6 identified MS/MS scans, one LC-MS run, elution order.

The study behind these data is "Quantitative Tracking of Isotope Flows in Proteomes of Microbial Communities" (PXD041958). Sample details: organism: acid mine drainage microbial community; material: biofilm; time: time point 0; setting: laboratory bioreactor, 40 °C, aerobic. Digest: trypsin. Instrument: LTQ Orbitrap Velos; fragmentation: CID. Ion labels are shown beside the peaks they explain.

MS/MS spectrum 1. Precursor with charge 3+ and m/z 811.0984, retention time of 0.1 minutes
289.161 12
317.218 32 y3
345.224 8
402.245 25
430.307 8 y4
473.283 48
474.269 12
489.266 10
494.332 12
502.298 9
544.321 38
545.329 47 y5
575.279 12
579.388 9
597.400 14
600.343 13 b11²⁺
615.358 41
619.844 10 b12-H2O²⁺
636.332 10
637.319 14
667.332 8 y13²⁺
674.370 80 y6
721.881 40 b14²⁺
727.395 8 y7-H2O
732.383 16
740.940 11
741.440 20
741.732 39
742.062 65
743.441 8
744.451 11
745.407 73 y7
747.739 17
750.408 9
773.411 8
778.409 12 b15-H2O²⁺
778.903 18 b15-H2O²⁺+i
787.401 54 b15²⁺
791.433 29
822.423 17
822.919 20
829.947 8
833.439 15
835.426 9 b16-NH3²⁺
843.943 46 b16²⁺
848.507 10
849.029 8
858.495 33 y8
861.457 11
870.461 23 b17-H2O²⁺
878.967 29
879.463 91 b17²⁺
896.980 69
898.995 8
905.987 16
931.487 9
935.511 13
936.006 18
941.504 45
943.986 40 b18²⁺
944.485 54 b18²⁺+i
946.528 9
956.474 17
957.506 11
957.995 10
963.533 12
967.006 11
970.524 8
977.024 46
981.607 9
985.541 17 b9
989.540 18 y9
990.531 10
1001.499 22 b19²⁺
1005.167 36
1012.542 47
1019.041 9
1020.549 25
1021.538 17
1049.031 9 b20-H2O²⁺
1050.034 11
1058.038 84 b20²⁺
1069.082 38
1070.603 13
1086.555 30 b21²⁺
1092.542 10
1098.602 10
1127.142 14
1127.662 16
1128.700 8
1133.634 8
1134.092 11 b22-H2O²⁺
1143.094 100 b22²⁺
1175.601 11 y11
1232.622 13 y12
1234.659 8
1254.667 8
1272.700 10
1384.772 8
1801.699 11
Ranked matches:
1. KAMLEDIAILTGGQ[Deamidated]MIAEDLGLK - 95%
Calculated monoisotopic mass: 2430.2750 Da; Intensity explained: 45%; Bonds covered: 13 of 22

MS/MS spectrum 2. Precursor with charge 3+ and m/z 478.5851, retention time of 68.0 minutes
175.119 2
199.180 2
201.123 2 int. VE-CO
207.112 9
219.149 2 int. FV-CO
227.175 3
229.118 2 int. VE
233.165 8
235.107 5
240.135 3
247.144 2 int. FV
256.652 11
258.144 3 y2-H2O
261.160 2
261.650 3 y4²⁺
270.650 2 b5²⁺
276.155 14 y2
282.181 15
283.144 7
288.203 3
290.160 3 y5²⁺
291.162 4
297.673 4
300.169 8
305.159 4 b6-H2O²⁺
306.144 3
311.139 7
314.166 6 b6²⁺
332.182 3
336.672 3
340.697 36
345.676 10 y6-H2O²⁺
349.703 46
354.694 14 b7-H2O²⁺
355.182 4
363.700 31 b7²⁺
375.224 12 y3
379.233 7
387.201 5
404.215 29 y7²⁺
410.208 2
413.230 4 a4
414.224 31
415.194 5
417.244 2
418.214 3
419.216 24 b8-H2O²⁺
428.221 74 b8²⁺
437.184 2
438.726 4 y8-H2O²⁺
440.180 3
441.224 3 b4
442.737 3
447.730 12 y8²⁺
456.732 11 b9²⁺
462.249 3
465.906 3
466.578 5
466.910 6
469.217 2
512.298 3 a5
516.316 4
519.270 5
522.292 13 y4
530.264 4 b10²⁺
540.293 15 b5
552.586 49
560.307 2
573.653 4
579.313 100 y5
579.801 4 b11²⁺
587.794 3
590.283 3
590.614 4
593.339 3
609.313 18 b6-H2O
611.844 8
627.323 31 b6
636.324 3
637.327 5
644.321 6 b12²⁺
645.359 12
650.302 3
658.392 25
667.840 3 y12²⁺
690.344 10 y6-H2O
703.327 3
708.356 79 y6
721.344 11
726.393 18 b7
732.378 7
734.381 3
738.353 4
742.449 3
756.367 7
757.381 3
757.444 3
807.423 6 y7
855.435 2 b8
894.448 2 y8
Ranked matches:
1. VGHFVSVEGFVQ[Deamidated]K - 99%
Calculated monoisotopic mass: 1432.7351 Da; Intensity explained: 57%; Bonds covered: 10 of 12

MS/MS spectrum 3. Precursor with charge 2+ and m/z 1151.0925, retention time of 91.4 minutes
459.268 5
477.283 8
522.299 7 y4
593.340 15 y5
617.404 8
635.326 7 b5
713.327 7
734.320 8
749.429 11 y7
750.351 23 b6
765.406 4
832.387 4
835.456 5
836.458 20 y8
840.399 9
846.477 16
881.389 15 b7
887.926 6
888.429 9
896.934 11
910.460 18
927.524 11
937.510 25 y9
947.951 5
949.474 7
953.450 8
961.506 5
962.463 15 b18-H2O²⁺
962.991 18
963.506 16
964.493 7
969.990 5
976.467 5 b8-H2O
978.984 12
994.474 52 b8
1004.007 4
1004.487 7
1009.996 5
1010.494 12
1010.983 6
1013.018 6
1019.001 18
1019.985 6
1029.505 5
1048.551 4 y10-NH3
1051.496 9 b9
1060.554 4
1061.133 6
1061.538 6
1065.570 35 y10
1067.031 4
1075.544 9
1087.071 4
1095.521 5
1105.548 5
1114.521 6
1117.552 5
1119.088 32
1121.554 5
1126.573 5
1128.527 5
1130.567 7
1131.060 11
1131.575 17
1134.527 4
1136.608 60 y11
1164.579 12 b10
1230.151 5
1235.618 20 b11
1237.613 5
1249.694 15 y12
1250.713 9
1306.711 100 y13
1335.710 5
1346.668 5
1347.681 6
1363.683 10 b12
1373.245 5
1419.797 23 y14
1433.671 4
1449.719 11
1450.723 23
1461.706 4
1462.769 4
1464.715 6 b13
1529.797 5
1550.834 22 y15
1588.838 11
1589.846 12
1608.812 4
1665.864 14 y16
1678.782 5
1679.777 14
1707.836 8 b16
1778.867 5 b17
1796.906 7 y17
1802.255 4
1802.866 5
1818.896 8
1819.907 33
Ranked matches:
1. LFDKMDMIGLAQTSGVAYIAR as its M+1 isotope - 99%
Calculated monoisotopic mass: 2299.1705 Da; Intensity explained: 47%; Bonds covered: 13 of 20

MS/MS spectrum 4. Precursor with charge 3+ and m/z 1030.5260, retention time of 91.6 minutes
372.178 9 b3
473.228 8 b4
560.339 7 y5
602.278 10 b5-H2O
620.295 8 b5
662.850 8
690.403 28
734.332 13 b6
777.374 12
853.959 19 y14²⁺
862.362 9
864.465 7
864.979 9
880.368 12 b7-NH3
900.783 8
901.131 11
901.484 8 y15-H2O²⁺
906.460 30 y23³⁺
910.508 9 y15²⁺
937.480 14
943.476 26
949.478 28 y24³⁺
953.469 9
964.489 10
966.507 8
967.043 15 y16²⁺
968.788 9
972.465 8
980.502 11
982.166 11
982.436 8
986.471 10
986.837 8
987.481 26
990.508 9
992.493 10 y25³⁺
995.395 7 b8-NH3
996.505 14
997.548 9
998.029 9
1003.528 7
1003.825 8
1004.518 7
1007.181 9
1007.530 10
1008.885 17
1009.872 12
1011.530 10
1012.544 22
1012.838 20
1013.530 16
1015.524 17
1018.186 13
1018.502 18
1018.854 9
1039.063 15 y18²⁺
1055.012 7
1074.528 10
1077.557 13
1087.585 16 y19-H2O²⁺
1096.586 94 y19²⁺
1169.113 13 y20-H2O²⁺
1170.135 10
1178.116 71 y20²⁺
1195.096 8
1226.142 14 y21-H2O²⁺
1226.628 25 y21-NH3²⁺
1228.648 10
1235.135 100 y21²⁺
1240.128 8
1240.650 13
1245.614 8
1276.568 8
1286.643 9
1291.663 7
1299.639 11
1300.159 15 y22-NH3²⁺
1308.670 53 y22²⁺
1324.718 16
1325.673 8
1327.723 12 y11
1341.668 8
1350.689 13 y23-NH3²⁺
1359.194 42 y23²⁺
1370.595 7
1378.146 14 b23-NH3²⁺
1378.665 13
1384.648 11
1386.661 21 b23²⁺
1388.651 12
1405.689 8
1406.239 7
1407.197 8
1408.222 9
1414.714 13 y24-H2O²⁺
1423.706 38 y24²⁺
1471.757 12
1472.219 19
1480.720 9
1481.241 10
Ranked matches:
1. LEETFNYDGSLLHEIYFESLKKDGLK as its M+1 isotope - 99%
Calculated monoisotopic mass: 3087.5441 Da; Intensity explained: 50%; Bonds covered: 14 of 25

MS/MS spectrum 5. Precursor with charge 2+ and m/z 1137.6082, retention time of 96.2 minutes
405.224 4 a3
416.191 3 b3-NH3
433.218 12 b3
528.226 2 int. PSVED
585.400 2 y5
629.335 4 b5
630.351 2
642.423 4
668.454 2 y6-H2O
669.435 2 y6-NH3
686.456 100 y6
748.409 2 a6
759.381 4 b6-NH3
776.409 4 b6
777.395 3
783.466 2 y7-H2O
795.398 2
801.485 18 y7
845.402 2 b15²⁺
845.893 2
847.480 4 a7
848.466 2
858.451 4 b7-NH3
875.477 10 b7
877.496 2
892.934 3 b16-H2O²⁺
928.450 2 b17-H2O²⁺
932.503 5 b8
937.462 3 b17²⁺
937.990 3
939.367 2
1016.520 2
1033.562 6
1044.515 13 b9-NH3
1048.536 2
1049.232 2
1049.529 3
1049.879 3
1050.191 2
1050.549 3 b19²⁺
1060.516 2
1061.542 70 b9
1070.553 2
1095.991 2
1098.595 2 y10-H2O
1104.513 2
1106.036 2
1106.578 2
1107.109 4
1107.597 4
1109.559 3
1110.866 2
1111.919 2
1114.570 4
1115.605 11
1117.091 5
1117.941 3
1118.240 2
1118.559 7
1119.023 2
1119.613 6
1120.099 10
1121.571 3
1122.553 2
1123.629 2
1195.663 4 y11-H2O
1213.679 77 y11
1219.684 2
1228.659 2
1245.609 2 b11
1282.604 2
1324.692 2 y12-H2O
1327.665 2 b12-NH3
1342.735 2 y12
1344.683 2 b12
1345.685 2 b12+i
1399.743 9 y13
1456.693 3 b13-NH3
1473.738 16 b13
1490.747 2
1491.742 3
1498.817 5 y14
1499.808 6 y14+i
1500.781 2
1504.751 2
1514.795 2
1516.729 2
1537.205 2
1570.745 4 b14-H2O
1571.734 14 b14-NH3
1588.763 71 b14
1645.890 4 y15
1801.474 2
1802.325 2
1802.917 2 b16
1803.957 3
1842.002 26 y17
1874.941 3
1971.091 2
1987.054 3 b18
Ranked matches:
1. RFQ[Deamidated]PVFVGEPSVEDTIAILR - 95%
Calculated monoisotopic mass: 2273.2056 Da; Intensity explained: 78%; Bonds covered: 15 of 19

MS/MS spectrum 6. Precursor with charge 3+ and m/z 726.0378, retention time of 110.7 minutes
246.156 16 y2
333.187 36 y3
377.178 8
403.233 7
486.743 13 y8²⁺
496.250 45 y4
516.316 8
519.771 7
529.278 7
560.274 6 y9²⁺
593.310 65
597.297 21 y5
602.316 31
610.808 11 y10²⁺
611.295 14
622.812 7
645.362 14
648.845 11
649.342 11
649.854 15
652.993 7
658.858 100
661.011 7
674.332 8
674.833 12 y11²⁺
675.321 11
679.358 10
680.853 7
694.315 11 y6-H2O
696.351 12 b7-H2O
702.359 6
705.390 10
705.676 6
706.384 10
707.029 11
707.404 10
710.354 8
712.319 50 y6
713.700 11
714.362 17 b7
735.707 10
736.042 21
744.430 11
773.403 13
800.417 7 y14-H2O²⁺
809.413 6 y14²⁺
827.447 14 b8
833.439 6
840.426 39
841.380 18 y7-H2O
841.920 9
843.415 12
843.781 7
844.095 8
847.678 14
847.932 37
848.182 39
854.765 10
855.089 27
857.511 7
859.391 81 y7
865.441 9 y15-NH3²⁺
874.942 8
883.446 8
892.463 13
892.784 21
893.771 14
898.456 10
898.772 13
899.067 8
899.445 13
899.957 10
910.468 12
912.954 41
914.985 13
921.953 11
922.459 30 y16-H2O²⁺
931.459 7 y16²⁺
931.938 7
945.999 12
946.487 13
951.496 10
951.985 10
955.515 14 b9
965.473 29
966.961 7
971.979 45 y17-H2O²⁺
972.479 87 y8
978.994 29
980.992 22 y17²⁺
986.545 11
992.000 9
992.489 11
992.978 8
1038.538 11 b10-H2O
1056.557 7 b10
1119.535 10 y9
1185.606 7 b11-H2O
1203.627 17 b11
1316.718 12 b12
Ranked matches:
1. TLVDEGVLQTFLFDTYSAR as its M+1 isotope - 99%
Calculated monoisotopic mass: 2174.0895 Da; Intensity explained: 38%; Bonds covered: 14 of 18